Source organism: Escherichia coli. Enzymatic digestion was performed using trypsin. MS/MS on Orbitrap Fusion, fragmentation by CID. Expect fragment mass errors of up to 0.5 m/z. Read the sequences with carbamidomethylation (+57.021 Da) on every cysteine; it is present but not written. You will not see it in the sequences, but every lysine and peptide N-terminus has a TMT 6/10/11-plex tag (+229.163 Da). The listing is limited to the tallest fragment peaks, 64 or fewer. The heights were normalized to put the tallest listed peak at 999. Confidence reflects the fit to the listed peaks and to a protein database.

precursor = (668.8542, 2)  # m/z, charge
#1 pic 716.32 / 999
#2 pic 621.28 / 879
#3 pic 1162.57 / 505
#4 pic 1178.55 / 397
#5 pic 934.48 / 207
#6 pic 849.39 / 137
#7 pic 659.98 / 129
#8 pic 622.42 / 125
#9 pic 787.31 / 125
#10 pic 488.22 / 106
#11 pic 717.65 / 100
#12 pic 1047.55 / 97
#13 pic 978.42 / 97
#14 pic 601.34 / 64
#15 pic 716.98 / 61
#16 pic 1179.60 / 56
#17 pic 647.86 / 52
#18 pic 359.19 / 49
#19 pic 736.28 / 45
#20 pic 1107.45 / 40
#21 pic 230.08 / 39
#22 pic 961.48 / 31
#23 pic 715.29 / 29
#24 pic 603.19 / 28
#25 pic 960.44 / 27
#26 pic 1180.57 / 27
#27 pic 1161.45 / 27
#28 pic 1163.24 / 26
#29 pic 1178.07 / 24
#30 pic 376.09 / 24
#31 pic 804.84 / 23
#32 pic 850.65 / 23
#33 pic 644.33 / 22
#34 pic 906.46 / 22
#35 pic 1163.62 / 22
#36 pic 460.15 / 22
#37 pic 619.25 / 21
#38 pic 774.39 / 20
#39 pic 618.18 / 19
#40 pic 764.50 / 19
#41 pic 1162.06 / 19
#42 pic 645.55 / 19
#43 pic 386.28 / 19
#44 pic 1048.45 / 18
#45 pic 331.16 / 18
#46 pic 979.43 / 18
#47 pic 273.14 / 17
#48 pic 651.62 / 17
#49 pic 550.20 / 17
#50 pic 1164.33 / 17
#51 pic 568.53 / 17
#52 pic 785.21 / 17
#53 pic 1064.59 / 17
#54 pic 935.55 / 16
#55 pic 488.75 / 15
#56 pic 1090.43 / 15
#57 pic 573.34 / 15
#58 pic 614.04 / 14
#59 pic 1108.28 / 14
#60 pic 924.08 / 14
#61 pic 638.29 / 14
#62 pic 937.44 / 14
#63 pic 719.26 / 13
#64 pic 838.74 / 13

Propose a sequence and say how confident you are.
EEIDAFLDR
Certainty: 99%

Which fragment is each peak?
b1+	359.19
a2+	460.15
b2+	488.22
b3+	601.34
y5-H2O+	603.19
y5+	621.28
y5+ isotope	622.42
p-H2O++	659.98
b4+	716.32
y6+	736.28
b5+	787.31
y7+	849.39
a6+	906.46
b6+	934.48
b6+ isotope	935.55
y8-H2O+	960.44
y8-NH3+	961.48
y8+	978.42
y8+ isotope	979.43
b7+	1047.55
b7+ isotope	1048.45
b8+	1162.57

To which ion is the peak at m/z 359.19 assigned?
The peak at m/z 359.19 belongs to b1+, i.e. the first residue (E), charge 1+.

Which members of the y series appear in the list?
y5, y6, y7 and y8.

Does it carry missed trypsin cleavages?
Zero missed sites.

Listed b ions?
b1, b2, b3, b4, b5, b6, b7 and b8.